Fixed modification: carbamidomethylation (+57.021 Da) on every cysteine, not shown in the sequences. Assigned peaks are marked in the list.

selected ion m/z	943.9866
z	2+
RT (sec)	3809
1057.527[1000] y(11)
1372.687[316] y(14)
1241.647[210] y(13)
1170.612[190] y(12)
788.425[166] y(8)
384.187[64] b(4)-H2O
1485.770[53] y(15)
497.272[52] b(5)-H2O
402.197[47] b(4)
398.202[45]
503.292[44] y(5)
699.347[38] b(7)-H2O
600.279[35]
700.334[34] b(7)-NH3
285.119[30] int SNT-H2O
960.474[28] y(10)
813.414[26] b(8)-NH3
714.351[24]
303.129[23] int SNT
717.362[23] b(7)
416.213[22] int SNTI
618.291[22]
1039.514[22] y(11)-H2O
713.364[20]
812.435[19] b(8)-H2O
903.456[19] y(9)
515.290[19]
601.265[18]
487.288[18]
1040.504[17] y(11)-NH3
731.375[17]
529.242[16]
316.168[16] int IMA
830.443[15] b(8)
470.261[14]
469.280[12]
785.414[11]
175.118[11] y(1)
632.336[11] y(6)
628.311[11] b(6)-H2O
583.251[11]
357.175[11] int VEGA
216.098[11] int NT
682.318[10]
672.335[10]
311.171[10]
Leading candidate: VSNTIMALPGDGVEGASLR (confidence 99%)
Formula: C79H135N23O28S | Calculated monoisotopic mass: 1885.9568 Da | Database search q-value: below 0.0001 | Source protein: Fumarate reductase (SMACR_07424, A0A8S8ZMB7) | Residues: 381-399 | Protein's organism: Sordaria macrospora | Order not fixed by the main ion series: V1-T4, G12-V13, G15-L18

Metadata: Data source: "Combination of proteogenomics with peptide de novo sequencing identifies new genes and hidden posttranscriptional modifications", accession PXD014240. Material from Sordaria macrospora was analysed. Conditions of this sample: strain: R19027 (wild type); genotype: wild type; genome: PRJNA391581; material: mycelium; time: 7 days; medium: BMM liquid medium; method: trypsin digestion, pH 8. The enzyme used for digestion was trypsin.